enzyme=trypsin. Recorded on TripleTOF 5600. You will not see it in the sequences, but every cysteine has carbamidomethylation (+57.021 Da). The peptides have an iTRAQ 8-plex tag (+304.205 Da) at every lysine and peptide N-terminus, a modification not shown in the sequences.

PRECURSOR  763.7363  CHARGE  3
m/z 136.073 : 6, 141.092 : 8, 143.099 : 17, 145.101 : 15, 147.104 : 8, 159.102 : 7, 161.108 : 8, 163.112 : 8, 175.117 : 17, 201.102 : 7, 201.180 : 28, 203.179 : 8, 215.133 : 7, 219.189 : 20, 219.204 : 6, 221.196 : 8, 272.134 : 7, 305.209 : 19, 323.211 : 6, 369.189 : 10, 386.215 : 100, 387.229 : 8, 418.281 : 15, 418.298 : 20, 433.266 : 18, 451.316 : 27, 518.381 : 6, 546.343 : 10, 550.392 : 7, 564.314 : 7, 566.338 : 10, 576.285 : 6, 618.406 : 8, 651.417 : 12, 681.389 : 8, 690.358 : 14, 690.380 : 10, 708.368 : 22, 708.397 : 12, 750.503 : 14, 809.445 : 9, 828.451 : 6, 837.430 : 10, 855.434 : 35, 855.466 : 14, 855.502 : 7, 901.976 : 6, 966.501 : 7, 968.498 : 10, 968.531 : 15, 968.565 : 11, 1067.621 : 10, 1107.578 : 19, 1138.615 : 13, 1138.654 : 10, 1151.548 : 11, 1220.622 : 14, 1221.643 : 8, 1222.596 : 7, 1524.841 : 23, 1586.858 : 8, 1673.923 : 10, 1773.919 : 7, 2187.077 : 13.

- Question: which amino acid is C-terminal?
  Lysine, K.

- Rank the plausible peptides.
  SATGSFIVAPMNQDDK (confident, 99%)

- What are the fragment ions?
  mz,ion
451.316,y1+
566.338,y2+
809.445,y4+
1151.548,y7+
576.285,y7++
1222.596,y8+
708.397,b5+
855.466,b6+
968.531,b7+
1067.621,b8+
1138.654,b9+
690.380,b5-H2O+
837.430,b6-H2O+
305.209,whole tag